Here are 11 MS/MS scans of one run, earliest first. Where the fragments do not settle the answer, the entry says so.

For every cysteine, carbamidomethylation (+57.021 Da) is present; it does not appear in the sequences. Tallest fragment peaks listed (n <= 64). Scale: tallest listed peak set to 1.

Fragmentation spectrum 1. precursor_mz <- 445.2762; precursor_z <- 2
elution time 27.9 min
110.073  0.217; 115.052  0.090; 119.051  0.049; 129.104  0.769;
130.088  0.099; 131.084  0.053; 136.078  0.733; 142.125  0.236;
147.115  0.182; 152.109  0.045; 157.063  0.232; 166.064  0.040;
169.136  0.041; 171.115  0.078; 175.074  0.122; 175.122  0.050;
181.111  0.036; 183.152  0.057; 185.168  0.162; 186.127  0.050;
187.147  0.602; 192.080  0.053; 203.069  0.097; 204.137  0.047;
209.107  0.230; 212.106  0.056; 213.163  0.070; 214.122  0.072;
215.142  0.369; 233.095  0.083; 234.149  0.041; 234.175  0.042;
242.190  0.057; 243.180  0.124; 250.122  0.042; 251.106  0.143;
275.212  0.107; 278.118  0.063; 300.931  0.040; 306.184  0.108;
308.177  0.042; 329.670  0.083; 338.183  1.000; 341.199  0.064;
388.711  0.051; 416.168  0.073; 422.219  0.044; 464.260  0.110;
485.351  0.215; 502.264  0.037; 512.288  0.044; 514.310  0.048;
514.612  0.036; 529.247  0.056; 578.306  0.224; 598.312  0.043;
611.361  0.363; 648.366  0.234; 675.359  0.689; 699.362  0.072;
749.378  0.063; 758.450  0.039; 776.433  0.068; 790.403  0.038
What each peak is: no assignments
Proposed peptide: unassigned
Observed mass: 888.538 Da

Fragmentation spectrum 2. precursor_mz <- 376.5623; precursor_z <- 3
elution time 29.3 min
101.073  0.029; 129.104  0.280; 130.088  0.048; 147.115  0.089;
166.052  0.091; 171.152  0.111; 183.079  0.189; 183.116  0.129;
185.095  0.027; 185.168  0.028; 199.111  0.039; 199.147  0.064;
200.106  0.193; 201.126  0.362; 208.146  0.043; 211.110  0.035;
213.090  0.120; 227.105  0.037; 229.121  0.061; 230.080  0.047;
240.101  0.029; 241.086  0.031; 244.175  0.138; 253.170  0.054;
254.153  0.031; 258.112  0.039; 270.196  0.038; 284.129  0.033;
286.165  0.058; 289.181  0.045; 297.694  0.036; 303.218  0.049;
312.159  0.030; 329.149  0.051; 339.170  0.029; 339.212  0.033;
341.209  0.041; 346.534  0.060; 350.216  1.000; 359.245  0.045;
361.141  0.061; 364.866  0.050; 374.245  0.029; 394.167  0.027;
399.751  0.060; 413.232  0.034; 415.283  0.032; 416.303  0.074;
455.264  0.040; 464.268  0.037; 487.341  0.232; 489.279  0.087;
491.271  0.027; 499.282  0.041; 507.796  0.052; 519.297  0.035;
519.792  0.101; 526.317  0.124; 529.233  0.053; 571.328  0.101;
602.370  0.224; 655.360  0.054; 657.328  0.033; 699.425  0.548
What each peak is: no assignments
Proposed peptide: no reliable match
Observed mass: 1126.665 Da

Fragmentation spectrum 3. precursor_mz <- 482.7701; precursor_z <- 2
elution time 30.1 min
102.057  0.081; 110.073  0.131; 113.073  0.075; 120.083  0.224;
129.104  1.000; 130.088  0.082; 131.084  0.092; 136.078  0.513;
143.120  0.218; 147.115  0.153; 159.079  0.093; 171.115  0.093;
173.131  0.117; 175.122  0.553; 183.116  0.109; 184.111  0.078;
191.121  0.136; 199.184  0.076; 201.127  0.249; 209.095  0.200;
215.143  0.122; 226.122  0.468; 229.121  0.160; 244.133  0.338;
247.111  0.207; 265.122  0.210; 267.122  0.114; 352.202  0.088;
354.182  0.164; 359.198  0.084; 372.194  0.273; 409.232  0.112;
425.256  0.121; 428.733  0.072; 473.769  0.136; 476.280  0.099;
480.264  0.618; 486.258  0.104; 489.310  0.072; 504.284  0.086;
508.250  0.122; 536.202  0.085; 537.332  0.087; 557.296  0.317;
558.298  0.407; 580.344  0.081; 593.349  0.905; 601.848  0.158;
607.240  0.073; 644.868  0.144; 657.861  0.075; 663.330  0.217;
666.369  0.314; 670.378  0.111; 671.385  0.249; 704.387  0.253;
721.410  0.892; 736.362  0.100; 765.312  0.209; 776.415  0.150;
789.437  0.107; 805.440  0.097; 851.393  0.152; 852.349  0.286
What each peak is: 175.122 y(1) | 480.264 y(4) | 593.349 y(5) | 721.410 y(6) | 425.256 y(7)(2+) | 244.133 b(2) | 372.194 b(3) | 704.387 y(6)-NH3 | 352.202 y(6)-H2O(2+) | 226.122 b(2)-H2O | 354.182 b(3)-H2O | 473.769 precursor-H2O(2+) | 120.083 imm(F)
Proposed peptide: DKQIAFSR, 90%
Mods: none
Chemical formula: C42H69N13O13
Calculated mass: 963.5138 Da
Observed mass: 963.526 Da
Order not shown by the fragments: A5-S7

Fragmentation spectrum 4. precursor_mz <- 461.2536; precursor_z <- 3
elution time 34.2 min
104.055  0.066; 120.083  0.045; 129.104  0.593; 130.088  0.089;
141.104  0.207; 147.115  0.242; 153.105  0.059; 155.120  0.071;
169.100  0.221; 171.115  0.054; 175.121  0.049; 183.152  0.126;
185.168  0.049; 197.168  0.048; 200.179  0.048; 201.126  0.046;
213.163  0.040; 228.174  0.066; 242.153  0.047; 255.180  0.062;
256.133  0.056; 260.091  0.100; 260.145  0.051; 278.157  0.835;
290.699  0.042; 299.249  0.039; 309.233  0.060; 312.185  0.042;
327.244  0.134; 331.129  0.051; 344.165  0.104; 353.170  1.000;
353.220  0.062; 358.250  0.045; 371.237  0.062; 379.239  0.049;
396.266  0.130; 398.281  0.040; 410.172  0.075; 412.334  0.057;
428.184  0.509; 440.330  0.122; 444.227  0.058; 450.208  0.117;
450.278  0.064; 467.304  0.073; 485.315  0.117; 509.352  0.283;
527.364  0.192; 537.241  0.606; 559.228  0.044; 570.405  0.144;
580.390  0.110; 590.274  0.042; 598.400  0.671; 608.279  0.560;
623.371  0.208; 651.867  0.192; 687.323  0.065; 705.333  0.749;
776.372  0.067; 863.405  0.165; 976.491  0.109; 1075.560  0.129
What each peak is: no assignments
Proposed peptide: none found
Observed mass: 1380.739 Da

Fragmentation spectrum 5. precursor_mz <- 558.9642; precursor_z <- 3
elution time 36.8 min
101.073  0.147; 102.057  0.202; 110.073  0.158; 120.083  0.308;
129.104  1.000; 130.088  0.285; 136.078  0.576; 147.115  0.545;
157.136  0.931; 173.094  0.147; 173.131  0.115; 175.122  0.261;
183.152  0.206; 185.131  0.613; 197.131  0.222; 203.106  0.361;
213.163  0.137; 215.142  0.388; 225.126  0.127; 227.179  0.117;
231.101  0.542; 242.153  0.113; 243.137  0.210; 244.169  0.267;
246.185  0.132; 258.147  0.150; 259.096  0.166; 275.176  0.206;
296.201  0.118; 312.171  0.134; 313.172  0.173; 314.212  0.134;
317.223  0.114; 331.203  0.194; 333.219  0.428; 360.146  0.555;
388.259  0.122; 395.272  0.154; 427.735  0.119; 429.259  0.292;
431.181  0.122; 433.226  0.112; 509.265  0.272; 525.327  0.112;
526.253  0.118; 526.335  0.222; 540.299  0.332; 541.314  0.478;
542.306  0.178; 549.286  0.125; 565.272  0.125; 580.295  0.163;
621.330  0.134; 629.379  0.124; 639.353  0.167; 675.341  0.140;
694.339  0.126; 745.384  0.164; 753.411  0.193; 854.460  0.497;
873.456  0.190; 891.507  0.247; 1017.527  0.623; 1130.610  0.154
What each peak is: no assignments
Proposed peptide: no reliable match
Observed mass: 1673.871 Da

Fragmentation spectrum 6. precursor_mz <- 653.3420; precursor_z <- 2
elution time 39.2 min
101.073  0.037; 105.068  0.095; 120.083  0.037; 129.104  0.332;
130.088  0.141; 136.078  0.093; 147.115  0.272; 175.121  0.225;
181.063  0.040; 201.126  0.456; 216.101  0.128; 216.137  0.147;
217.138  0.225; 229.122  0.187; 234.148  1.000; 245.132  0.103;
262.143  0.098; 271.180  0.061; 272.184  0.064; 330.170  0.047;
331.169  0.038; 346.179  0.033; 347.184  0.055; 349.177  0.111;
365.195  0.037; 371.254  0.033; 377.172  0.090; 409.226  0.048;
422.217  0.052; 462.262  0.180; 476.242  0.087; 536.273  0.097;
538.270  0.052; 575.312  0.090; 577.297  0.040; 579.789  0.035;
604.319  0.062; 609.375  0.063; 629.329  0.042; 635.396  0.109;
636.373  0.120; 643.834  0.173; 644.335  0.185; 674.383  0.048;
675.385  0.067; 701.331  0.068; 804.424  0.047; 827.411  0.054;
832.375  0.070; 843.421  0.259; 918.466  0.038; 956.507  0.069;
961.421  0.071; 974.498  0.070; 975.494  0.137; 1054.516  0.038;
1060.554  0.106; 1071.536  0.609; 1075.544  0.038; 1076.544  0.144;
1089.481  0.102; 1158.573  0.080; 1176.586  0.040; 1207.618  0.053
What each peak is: no assignments
Proposed peptide: none found
Observed mass: 1304.669 Da

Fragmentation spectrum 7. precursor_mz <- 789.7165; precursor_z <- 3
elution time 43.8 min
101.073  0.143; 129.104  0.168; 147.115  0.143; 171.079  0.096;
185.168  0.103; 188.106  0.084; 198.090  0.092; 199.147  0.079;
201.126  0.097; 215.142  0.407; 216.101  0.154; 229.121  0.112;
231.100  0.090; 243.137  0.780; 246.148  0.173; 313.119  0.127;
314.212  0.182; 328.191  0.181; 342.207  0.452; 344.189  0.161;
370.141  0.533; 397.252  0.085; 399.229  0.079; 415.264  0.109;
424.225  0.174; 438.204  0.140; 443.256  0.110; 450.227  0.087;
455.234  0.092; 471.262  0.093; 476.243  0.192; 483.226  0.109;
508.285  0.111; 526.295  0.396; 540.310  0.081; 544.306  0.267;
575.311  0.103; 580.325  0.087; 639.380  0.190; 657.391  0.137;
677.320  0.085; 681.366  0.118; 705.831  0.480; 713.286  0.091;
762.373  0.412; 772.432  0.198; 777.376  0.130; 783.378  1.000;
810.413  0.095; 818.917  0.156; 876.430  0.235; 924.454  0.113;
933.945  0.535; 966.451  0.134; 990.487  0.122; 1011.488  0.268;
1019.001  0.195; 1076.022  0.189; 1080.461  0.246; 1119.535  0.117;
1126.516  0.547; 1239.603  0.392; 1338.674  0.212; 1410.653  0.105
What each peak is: no assignments
Proposed peptide: none found
Observed mass: 2366.128 Da

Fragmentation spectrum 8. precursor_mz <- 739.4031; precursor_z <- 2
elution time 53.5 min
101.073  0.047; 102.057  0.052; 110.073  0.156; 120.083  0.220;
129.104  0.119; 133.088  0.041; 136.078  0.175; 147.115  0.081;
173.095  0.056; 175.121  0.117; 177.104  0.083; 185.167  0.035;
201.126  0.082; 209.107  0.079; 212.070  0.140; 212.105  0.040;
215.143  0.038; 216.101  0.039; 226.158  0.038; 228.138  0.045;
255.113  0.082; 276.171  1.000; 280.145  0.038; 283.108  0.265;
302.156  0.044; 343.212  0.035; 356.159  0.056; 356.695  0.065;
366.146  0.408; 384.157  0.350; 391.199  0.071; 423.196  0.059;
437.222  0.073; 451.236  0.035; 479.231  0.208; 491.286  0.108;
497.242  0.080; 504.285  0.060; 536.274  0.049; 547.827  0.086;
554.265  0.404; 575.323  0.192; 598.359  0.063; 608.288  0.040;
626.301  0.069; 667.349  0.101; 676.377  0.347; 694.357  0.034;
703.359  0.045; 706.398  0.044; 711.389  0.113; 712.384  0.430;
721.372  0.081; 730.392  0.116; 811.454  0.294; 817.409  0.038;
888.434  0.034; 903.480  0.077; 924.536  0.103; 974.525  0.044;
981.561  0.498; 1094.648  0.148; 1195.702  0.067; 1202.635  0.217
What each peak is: no assignments
Proposed peptide: unassigned
Observed mass: 1476.792 Da

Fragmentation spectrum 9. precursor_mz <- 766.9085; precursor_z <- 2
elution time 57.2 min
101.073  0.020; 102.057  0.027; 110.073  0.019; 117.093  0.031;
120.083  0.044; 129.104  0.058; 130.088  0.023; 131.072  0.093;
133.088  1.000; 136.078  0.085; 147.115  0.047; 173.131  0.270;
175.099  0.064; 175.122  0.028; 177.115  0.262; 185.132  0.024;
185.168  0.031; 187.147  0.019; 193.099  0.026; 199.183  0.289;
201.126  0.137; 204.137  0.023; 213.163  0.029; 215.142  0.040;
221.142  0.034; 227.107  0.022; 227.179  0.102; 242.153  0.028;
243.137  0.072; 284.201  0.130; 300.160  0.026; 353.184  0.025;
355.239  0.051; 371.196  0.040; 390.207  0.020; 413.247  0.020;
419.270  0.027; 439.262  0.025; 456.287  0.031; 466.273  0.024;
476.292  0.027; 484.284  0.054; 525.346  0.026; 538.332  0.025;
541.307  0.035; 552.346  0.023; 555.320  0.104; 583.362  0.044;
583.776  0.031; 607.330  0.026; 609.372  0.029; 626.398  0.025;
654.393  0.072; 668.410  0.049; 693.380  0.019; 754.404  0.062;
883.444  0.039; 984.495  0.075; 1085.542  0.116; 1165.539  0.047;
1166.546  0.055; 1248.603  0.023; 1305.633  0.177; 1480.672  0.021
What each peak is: no assignments
Proposed peptide: not identified
Observed mass: 1531.802 Da

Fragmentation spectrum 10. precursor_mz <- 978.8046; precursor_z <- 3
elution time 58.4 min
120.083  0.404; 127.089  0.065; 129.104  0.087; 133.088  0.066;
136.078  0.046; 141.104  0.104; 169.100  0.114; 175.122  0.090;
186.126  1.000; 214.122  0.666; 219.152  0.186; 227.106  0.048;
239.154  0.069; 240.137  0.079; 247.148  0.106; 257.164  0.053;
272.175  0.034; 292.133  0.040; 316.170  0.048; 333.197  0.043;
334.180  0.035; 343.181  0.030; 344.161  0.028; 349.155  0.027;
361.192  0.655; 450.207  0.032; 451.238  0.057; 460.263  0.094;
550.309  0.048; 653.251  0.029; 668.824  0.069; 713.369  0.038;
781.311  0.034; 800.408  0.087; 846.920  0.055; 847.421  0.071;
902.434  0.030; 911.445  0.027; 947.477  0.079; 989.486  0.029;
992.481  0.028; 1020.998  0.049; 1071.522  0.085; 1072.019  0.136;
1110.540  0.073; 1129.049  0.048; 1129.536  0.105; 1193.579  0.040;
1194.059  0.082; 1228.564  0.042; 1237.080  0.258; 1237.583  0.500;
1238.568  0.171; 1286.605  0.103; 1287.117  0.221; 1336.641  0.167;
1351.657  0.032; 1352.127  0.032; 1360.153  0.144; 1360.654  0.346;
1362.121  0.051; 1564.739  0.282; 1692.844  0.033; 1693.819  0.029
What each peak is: 175.122 y(1) | 1693.819 y(13) | 847.421 y(13)(2+) | 911.445 y(14)(2+) | 1072.019 y(17)(2+) | 1129.536 y(18)(2+) | 1194.059 y(19)(2+) | 1237.583 y(20)(2+) | 1287.117 y(21)(2+) | 1360.654 y(22)(2+) | 902.434 y(14)-H2O(2+) | 1228.564 y(20)-H2O(2+) | 1351.657 y(22)-H2O(2+) | 1352.127 y(22)-NH3(2+) | 344.161 b(3)-H2O | 334.180 a(3) | 349.155 int. GYQ | 120.083 imm(F) | 136.078 imm(Y)
Proposed peptide: DVFVSEDTGYQKPMKEYFDYVFAR, 80%
Observed mass: 2933.392 Da

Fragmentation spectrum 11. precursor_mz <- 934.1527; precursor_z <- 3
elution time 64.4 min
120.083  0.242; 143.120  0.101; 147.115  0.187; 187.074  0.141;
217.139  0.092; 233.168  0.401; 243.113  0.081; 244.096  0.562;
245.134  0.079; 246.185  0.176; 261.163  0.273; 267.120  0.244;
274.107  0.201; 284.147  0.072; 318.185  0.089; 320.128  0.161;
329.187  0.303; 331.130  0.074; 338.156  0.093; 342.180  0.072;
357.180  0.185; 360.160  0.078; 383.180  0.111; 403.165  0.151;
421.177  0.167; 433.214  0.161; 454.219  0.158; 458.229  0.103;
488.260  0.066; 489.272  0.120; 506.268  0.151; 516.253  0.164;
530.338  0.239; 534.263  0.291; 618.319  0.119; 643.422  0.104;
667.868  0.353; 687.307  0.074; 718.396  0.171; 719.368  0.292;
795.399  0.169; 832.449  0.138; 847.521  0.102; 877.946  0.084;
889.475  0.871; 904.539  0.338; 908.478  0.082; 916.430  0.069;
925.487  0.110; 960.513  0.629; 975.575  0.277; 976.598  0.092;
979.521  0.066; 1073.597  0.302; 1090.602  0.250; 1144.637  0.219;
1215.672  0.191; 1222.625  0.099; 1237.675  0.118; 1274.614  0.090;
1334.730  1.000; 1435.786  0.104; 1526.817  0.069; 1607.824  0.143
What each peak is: no assignments
Proposed peptide: none found
Observed mass: 2799.436 Da

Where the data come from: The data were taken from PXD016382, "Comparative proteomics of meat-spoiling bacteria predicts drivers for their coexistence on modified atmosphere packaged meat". Experimental condition: material: bacterial cells; medium: meat simulation medium; time: exponential growth phase. The protease here was trypsin. MS/MS on Q Exactive HF-X, fragmentation by HCD.